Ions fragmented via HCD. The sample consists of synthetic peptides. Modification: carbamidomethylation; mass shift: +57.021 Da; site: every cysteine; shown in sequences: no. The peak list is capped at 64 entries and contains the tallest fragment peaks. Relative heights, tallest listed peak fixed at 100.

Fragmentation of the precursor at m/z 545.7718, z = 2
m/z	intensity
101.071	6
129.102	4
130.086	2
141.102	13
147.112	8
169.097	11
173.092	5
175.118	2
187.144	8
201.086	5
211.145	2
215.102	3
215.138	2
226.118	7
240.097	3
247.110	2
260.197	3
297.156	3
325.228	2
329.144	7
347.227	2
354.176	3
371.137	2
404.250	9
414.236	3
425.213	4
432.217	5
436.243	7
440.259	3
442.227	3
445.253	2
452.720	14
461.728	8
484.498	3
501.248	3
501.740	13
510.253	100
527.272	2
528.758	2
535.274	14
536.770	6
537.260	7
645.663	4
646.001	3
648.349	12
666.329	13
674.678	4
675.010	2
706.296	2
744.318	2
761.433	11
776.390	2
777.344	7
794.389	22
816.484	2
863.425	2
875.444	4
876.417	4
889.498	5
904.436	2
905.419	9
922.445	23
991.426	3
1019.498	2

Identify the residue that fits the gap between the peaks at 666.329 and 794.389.
The gap equals 128.060 and corresponds to glutamine (Q), which has a residue mass of 128.059.

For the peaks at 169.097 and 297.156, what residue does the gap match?
They sit 128.059 apart, and that matches glutamine (Q) (residue mass 128.059).

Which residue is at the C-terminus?
That is lysine (K).

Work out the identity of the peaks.
y9(2+) = 510.25, y8 = 922.45, y7 = 794.39, y8-H2O(2+) = 452.72, a2 = 141.10, y6 = 666.33, y9-NH3(2+) = 501.74, b2 = 169.10, y4 = 404.25, y8-NH3 = 905.42, y1 = 147.11, y8(2+) = 461.73, p-NH3(2+) = 537.26, internal-PQ = 226.12, imm Q = 101.07, p-H2O(2+) = 536.77, y1-H2O = 129.10, b4 = 425.21, internal-PQQ = 354.18, b3 = 297.16, y2 = 260.20, y9-H2O(2+) = 501.25, y1-NH3 = 130.09, b7 = 744.32, y3 = 347.23, y9 = 1019.50, y8-H2O = 904.44

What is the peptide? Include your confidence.
APQQMMGSLK
Match confidence: 0.99

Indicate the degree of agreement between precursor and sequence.
The error is -1.9 ppm, given a calculated m/z of 545.7728.

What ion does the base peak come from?
For m/z 510.253, the assignment is y9(2+): the last 9 residues (PQQMMGSLK), charge 2+.

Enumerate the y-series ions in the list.
y1, y2, y3, y4, y6, y7, y8 and y9.